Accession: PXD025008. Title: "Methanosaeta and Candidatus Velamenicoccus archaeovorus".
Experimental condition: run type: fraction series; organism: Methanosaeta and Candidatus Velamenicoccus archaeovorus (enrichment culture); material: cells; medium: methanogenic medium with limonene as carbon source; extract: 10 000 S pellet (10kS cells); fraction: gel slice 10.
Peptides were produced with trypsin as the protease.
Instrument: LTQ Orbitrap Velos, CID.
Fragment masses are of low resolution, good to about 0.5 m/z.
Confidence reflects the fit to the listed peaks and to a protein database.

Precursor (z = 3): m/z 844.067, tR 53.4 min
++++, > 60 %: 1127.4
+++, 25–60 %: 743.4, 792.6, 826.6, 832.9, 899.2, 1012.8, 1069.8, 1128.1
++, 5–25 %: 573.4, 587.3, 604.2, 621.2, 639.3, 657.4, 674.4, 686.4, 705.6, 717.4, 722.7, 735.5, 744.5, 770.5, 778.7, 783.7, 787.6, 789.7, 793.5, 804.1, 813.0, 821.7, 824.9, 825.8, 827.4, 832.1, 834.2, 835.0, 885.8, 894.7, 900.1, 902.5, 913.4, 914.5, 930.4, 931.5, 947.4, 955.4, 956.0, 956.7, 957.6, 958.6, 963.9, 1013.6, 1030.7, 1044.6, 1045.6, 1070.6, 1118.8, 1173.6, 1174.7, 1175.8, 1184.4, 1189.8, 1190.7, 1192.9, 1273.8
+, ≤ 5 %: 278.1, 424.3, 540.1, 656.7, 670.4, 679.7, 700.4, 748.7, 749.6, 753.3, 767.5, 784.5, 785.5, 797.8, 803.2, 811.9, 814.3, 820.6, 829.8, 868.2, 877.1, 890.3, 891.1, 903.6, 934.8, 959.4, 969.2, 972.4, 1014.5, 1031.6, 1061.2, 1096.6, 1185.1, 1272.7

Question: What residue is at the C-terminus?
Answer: That is lysine (K).

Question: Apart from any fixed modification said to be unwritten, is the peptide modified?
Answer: No, there is none to report.

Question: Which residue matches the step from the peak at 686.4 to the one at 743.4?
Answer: Observed difference: 57.0. Matching residue: glycine (G). Residue mass: 57.0.

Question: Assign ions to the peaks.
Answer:
* 424.3 = y4
* 587.3 = y5
* 686.4 = y6
* 743.4 = y7
* 1044.6 = y10
* 1173.6 = y11
* 1272.7 = y12
* 705.6 = y13^2+
* 792.6 = y15^2+
* 899.2 = y17^2+
* 955.4 = y18^2+
* 1012.8 = y19^2+
* 1069.8 = y20^2+
* 1127.4 = y21^2+
* 1184.4 = y22^2+
* 278.1 = b2
* 621.2 = b5
* 947.4 = b8
* 787.6 = b14^2+
* 894.7 = b16^2+
* 832.9 = y16-18^2+
* 930.4 = b8-17
* 744.5 = y7 M+1
* 931.5 = b8-17 M+1
* 1045.6 = y10 M+1
* 1174.7 = y11 M+1

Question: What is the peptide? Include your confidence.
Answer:
- YNDNNLNVSSHVESLTGVYGGYK (0.99)

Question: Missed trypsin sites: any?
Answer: Zero missed sites.

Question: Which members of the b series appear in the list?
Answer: b2, b5, b8, b14 and b16.

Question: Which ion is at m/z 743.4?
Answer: The peak at m/z 743.4 comes from y7, that is, the last 7 residues (GVYGGYK), charge 1+.

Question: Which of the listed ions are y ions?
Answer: y4, y5, y6, y7, y10, y11, y12, y13, y15, y17, y18, y19, y20, y21 and y22.